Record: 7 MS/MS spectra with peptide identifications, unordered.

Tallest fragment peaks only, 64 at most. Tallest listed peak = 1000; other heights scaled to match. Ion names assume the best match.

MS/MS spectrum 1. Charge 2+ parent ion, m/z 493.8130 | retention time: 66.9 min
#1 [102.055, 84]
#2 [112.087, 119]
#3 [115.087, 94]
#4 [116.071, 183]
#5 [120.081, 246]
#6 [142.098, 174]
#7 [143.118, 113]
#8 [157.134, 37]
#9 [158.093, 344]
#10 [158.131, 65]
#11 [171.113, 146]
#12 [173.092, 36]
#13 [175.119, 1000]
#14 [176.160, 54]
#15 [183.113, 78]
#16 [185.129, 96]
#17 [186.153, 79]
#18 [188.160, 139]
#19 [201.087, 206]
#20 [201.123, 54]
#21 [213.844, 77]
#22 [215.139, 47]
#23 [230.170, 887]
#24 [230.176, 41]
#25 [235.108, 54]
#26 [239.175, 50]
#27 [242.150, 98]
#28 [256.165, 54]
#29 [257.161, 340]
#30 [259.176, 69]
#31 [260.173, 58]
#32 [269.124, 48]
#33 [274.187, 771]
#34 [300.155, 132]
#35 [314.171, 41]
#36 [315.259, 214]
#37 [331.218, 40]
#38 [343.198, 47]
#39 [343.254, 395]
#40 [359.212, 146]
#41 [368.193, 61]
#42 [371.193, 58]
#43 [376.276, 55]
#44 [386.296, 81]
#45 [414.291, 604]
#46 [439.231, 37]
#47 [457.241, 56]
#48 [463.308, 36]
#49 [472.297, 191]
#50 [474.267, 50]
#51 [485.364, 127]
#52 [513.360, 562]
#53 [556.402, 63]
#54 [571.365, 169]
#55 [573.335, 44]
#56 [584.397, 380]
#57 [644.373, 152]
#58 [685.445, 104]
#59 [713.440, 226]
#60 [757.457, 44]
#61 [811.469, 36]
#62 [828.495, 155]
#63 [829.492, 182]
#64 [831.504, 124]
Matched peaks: imm. E at 102.06; imm. R-NH3 at 112.09; internal AV-CO at 143.12; y1-NH3 at 158.09; internal AV at 171.11; internal AE-CO at 173.09; y1 at 175.12; internal AE at 201.09; whole tag at 230.17; internal AVA at 242.15; y2-NH3 at 257.16; y2 at 274.19; internal VAE at 300.16; a1 at 315.26; b1 at 343.25; internal AVAE at 371.19; a2 at 386.30; b2 at 414.29; y4-NH3 at 457.24; y4 at 474.27; a3 at 485.36; b3 at 513.36; a4 at 556.40; y5 at 573.34; b4 at 584.40; y6 at 644.37; a5 at 685.45; b5 at 713.44
Candidate peptides: {"[TMT6plex]-LAVAEVR": "99%"}

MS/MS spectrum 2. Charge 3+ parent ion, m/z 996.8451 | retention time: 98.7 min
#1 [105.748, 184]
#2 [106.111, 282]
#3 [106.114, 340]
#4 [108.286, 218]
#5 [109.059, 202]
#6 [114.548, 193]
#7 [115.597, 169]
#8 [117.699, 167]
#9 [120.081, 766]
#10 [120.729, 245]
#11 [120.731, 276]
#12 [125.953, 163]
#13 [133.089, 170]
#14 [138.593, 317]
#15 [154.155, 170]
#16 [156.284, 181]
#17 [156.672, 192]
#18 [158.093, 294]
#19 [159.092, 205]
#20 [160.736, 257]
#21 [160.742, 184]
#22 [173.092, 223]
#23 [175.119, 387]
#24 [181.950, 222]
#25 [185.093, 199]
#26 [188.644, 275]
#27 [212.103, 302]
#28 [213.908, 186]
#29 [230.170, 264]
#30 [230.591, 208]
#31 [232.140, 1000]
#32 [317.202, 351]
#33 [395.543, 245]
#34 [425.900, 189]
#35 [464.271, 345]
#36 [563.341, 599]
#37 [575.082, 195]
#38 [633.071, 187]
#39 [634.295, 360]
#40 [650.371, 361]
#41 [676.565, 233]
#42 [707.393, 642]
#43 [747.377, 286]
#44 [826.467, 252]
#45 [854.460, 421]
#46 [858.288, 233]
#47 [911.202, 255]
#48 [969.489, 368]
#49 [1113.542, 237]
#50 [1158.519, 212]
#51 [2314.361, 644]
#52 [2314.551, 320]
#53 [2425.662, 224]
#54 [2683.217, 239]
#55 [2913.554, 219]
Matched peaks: imm. F at 120.08; y1-NH3 at 158.09; imm. W at 159.09; internal TA at 173.09; y1 at 175.12; whole tag at 230.17; y2 at 232.14; b1 at 317.20; b2 at 464.27; b3 at 563.34; y5 at 634.30; b4 at 650.37; b5 at 707.39; y6 at 747.38; a6 at 826.47; b6 at 854.46; b7 at 969.49; b9 at 1113.54
Candidate peptides: {"[TMT6plex]-SFVSGFDGSAGTAVITTETALLWTDGR": "90%"}

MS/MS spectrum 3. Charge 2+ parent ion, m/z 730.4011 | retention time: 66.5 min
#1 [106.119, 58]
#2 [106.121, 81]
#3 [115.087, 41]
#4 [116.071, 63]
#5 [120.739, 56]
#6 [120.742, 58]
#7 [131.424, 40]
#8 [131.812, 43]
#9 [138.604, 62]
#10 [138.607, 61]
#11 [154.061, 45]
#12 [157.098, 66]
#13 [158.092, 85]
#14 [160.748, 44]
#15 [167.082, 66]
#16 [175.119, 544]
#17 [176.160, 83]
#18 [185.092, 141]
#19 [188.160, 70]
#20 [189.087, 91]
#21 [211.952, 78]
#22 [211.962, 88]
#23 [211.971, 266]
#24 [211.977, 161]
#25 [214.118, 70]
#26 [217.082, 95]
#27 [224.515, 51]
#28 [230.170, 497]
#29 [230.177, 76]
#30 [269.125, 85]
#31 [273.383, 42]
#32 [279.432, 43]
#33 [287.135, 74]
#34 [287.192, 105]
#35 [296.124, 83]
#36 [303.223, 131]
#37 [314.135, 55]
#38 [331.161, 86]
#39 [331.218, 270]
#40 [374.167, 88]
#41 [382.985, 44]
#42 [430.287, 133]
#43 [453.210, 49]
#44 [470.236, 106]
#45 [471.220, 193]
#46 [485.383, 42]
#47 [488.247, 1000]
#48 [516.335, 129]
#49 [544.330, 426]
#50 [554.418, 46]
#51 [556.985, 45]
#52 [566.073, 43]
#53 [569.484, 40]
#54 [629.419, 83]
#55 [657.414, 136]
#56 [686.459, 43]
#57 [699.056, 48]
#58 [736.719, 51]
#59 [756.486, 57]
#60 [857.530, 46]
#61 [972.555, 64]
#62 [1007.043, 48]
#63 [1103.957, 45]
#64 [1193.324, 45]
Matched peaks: internal PS-CO at 157.10; y1-NH3 at 158.09; internal PS-H2O at 167.08; y1 at 175.12; internal PS at 185.09; internal TD-CO at 189.09; internal VN at 214.12; internal TD at 217.08; whole tag at 230.17; y2-NH3 at 287.14; internal TDP-H2O at 296.12; a1 at 303.22; internal TDP at 314.14; b1 at 331.22; y3-NH3 at 374.17; b2 at 430.29; y4-H2O at 470.24; y4-NH3 at 471.22; y4 at 488.25; a3 at 516.34; b3 at 544.33; a4 at 629.42; b4 at 657.41; b5 at 756.49; b6 at 857.53; b7 at 972.56
Candidate peptides: {"[TMT6plex]-TVNLVTDPSER": "99%"}

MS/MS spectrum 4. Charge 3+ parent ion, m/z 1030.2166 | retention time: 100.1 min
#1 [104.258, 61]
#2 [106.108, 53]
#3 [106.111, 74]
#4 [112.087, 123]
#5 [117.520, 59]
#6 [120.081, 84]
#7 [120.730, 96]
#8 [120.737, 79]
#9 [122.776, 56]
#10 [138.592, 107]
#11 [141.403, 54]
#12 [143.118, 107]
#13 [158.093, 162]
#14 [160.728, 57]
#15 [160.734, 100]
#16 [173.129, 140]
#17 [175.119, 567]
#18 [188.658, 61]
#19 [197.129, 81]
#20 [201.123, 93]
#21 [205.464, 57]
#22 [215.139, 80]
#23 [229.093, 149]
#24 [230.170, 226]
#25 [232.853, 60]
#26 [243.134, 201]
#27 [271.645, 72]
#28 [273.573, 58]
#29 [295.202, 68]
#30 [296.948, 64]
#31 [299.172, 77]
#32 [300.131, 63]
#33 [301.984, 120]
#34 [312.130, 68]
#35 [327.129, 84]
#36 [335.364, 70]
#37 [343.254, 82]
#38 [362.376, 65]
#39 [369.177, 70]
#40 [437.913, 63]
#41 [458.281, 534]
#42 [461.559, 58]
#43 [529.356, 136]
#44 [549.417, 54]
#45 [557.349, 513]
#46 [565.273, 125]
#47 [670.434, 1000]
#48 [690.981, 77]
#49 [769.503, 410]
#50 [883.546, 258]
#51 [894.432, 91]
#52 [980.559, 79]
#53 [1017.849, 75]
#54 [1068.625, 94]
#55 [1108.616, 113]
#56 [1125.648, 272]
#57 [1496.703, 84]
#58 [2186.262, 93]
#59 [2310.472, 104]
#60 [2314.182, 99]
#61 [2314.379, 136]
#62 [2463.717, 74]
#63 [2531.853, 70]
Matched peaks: imm. R-NH3 at 112.09; imm. F at 120.08; y1-NH3 at 158.09; internal SI-CO at 173.13; y1 at 175.12; internal SI at 201.12; internal LE-CO at 215.14; internal NN at 229.09; whole tag at 230.17; internal LE at 243.13; internal NNA at 300.13; b1 at 343.25; b2 at 458.28; a3 at 529.36; b3 at 557.35; y4 at 565.27; b4 at 670.43; b5 at 769.50; b6 at 883.55; y7 at 894.43; b7-NH3 at 980.56; b8 at 1068.63; b9-NH3 at 1108.62; b9 at 1125.65
Candidate peptides: {"[TMT6plex]-IDVLVNNAGILELGSIENTSLEQFDR": "90%"}

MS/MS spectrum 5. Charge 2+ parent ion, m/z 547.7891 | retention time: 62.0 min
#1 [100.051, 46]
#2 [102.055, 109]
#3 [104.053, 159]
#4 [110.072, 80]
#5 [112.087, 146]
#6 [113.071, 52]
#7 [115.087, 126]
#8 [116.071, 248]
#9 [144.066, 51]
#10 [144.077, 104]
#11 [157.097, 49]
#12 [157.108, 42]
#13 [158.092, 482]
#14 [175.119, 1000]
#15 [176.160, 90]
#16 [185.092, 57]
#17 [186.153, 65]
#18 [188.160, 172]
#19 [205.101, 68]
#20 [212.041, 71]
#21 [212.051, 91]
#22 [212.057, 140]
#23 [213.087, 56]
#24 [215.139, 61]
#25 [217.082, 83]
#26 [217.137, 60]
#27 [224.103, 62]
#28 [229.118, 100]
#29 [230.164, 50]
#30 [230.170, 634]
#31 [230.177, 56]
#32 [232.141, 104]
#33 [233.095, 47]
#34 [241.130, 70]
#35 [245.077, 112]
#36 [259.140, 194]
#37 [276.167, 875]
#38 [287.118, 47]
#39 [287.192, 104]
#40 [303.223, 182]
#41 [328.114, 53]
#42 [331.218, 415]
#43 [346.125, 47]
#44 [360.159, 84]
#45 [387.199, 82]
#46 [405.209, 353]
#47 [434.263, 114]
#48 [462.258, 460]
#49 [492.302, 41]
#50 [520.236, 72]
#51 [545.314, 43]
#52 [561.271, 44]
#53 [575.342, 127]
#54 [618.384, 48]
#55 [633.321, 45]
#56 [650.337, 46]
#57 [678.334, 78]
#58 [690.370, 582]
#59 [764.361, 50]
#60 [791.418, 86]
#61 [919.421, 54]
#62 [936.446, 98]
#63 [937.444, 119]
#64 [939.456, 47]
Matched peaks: imm. E at 102.06; imm. M at 104.05; imm. R-NH3 at 112.09; y1-H2O at 157.11; y1-NH3 at 158.09; y1 at 175.12; internal DE-CO at 217.08; internal LD at 229.12; whole tag at 230.17; internal DE at 245.08; y2-NH3 at 259.14; y2 at 276.17; a1 at 303.22; internal DET-H2O at 328.11; b1 at 331.22; internal DET at 346.13; internal MLD at 360.16; y3-H2O at 387.20; y3 at 405.21; a2 at 434.26; b2 at 462.26; y4 at 520.24; b3 at 575.34; y5 at 633.32; b4 at 690.37; y6 at 764.36
Candidate peptides: {"[TMT6plex]-TMLDETR": "99%"}

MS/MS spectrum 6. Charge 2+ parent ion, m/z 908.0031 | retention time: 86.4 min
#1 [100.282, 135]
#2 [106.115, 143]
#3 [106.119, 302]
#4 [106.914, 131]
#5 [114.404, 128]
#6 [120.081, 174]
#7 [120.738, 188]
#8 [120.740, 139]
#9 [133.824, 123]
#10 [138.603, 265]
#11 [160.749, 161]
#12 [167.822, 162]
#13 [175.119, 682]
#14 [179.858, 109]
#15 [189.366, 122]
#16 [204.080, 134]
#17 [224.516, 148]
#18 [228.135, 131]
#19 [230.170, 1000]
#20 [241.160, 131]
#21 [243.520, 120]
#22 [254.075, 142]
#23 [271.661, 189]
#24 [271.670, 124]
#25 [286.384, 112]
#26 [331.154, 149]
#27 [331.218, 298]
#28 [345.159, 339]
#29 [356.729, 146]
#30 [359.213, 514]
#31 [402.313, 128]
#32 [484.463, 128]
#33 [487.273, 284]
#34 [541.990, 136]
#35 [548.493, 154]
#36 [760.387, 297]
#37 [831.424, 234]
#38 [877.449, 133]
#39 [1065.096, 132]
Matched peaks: y1 at 175.12; whole tag at 230.17; a1 at 331.22; internal IC[Carbamidomethyl]A at 345.16; b1 at 359.21; b2 at 487.27; b4 at 760.39; b5 at 831.42
Candidate peptides: {"[TMT6plex]-EQIC[Carbamidomethyl]ALLVQNLER": "90%"}

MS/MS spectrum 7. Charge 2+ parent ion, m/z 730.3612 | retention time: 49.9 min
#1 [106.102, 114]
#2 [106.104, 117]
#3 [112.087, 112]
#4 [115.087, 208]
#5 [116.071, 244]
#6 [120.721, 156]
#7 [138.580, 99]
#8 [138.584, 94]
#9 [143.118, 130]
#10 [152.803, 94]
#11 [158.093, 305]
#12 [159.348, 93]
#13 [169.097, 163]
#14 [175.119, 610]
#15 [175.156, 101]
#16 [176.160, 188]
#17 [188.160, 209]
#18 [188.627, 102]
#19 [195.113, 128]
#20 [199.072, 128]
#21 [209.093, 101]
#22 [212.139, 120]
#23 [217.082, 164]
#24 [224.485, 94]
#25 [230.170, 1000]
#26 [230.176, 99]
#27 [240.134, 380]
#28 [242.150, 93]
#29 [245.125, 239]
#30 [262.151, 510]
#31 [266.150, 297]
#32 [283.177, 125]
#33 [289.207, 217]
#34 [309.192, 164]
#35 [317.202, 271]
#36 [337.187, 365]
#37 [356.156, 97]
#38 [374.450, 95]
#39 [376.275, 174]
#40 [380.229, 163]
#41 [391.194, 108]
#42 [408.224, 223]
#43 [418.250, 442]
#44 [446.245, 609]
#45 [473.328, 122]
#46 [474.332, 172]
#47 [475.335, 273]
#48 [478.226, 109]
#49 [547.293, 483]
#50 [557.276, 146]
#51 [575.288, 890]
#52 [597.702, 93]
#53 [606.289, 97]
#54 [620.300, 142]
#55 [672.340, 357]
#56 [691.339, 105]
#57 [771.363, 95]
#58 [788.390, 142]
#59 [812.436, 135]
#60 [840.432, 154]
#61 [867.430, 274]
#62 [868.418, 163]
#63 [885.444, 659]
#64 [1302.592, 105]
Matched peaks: imm. R-NH3 at 112.09; y1-NH3 at 158.09; internal PA at 169.10; y1 at 175.12; internal PP at 195.11; internal SE-H2O at 199.07; internal SE at 217.08; whole tag at 230.17; internal PAA at 240.13; y2-NH3 at 245.13; y2 at 262.15; internal PPA at 266.15; a1 at 289.21; b1 at 317.20; internal PPAA at 337.19; y3 at 391.19; internal PPAAA at 408.22; a2 at 418.25; b2 at 446.25; y4 at 478.23; a3 at 547.29; b3-H2O at 557.28; b3 at 575.29; y6 at 620.30; b4 at 672.34; y7 at 691.34; y8-NH3 at 771.36; y8 at 788.39; a6 at 812.44; b6 at 840.43; y9-H2O at 867.43; y9-NH3 at 868.42; y9 at 885.44
Candidate peptides: {"[TMT6plex]-SEEPPAAASESR": "90%"}

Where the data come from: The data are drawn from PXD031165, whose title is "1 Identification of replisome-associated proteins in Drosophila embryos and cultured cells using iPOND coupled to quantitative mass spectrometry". The sample was taken from Drosophila melanogaster. Recorded for this sample: material: whole embryos; time: 3-5 h after egg laying (post-MZT); extract: iPOND streptavidin pull-down of EdU-labelled nascent chromatin; multiplexed conditions: EdU pulse and thymidine chase replicates. Digestion: trypsin. Fragmentation = HCD.